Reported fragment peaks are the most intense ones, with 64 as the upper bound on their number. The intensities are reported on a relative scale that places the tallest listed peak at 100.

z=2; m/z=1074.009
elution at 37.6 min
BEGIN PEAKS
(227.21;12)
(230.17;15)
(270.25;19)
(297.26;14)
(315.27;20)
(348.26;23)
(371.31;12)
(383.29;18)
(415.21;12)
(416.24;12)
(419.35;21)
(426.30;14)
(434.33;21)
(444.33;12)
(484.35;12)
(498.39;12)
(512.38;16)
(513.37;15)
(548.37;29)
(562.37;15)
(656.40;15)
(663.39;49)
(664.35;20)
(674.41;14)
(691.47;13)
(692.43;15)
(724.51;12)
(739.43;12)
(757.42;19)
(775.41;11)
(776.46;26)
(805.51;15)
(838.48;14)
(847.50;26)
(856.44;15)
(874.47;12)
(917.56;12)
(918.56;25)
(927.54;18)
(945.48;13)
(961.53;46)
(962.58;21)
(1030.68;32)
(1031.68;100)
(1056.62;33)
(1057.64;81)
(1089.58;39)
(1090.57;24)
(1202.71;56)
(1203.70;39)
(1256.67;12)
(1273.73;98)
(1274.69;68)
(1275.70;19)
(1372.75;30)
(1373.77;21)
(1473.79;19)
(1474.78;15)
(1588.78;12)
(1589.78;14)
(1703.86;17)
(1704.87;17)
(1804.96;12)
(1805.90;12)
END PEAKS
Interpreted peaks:
mz,ion
230.17,b3
315.27,a4
348.26,y3
416.24,a5
419.35,y4
426.30,b5-H2O
444.33,b5
548.37,y5
656.40,b7-H2O
663.39,y6
664.35,y6+i
674.41,b7
757.42,b8-H2O
775.41,b8
776.46,y7
847.50,y8
856.44,b9-H2O
874.47,b9
927.54,b10-H2O
945.48,b10
961.53,y9
962.58,y9+i
1089.58,y10
1090.57,y10+i
1202.71,y11
1203.70,y11+i
1256.67,y12-NH3
1273.73,y12
1274.69,y12+i
1372.75,y13
1373.77,y13+i
1473.79,y14
1474.78,y14+i
1588.78,y15
1589.78,y15+i
1703.86,y16
1704.87,y16+i
1804.96,y17
1805.90,y17+i
Rank 1: GDGLTDDTVALQNAIDEASNK (99%)
Modified residues: none
Calculated monoisotopic mass: 2146.0026 Da
Bonds covered: 16 of 20
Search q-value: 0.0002

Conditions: Experimental condition: organism: enrichment culture (Acetobacterium wieringae and Comamonas sp.); material: cells; medium: H2/bicarbonate minimal medium; treatment: no isoprene; time: 10 days. Proteolytic enzyme: trypsin. Peptides were fragmented with HCD and the spectra were recorded on Orbitrap Fusion Lumos. Fragment m/z values are accurate only to about 0.5.